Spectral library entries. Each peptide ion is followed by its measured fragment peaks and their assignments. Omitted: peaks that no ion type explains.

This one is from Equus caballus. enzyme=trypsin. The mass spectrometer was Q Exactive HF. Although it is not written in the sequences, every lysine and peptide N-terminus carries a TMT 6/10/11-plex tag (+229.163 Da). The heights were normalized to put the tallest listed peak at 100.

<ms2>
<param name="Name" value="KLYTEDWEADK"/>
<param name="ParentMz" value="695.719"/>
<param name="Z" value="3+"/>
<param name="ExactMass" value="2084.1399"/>
<peak_mz>159.092 230.170 294.218 350.759 376.275 432.291 482.815 491.302 547.336 562.340 587.428 604.850 691.382 697.889 762.411 877.461 1208.693</peak_mz>
<i>18 100 10 14 62 18 9 20 14 37 10 88 23 10 13 21 14</i>
<assignment>"imm W" "intact tag" "b1²⁺" "b2²⁺" "y1" "b3²⁺" "b4²⁺" "y2" "b5²⁺" "y3" "b1" "b6²⁺" "y4" "b7²⁺" "b8²⁺" "y5" "b6"</assignment>
</ms2>
ID confidence: almost certain, 99%

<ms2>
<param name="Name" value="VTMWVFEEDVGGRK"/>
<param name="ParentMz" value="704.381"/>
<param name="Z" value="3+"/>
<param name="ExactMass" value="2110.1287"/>
<peak_mz>120.081 159.092 230.170 301.243 329.238 373.247 376.275 419.174 430.286 430.761 495.282 561.326 572.371 629.393 633.338 646.419 682.871 719.411 728.460 745.487 747.406 775.911 841.432 843.489 846.474 891.956 989.557 993.544 1118.600 1122.583 1265.668 1364.737 1366.651 1550.814</peak_mz>
<i>33 34 100 26 32 86 24 9 20 12 13 36 7 27 10 7 8 9 7 11 36 10 7 6 31 13 7 6 10 7 22 10 11 8</i>
<assignment>"imm F" "imm W" "intact tag" "a1" "b1" "y5²⁺" "y1" "internal-TMW" "b2" "y6²⁺" "y7²⁺" "b3" "y3-NH3" "y4-NH3" "y9²⁺" "y4" "y10²⁺" "a4" "y5-NH3" "y5" "b4" "y11²⁺" "y12²⁺" "y6-NH3" "b5" "y13²⁺" "y7" "b6" "y8" "b7" "y9" "y10" "b9" "y11"</assignment>
</ms2>
ID confidence: almost certain, 99%

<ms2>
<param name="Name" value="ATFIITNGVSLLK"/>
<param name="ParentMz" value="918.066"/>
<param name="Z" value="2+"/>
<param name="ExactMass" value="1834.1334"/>
<peak_mz>230.170 273.212 301.207 376.275 402.255 489.359 521.327 531.312 549.323 602.443 634.412 662.407 689.475 747.498 775.491 845.565 876.537 909.560 959.607 990.586 1047.601 1060.655 1146.667 1173.738 1233.701 1286.817 1328.775 1433.880</peak_mz>
<i>100 15 35 82 33 30 20 6 66 12 14 67 32 7 29 20 14 12 15 8 13 35 11 16 7 8 7 6</i>
<assignment>"intact tag" "a1" "b1" "y1" "b2" "y2" "a3" "b3-H2O" "b3" "y3" "a4" "b4" "y4" "a5" "b5" "y6" "b6" "precursor-NH3²⁺" "y7" "b7" "b8" "y8" "b9" "y9" "b10" "y10" "b11-H2O" "y11"</assignment>
</ms2>
ID confidence: almost certain, 99%